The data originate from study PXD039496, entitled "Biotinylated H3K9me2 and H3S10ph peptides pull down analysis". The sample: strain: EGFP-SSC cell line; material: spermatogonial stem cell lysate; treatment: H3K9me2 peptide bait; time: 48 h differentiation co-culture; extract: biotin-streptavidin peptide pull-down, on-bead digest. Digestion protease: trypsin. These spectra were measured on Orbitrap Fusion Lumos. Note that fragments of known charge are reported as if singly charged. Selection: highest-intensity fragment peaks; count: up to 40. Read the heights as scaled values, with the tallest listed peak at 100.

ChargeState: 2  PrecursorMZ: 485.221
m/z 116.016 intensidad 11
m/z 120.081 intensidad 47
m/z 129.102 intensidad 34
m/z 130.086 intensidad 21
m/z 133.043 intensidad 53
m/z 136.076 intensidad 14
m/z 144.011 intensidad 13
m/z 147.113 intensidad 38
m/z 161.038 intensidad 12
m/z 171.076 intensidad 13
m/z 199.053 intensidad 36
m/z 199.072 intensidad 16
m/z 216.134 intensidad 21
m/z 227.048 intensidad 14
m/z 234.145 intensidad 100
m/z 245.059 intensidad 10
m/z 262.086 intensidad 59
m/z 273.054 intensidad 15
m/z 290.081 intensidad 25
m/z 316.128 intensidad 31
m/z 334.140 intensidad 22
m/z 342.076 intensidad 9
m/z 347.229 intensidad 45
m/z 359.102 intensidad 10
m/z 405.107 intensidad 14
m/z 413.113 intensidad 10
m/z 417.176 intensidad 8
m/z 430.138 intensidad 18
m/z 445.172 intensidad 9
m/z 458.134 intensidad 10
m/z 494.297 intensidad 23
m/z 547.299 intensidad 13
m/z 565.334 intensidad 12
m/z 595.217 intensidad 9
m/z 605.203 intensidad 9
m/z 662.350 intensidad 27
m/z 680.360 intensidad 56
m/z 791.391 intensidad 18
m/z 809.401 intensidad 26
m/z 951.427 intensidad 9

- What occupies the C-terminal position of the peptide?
  Lysine (K)

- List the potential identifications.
    C(+57.02)ES(+27.99)AFLSK [90%]

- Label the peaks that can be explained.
  y_1 +K = 147.11 | y_2 +S = 234.15 | y_3 +L = 347.23 | y_4 +F = 494.30 | y_5 +A = 565.33 | y_6 +S(+27.99) = 680.36 | y_7 +E = 809.40 | b_2 +C(+57.02)E = 290.08 | b_3 +S(+27.99) = 405.11 | y_1-H2O = 129.10 | y_1-NH3 = 130.09 | y_2-H2O = 216.13 | y_6-H2O = 662.35 | y_7-H2O = 791.39 | b_4-H2O = 458.13 | b_5-H2O = 605.20 | a_1 = 133.04 | a_2 = 262.09 | int S(+27.99)AF-H2O = 316.13 | int S(+27.99)AF = 334.14 | imm F = 120.08

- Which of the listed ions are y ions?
  y1, y2, y3, y4, y5, y6 and y7.

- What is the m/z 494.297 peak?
  m/z 494.297 is identified as y_4, representing the last 4 residues (FLSK), charge 1+.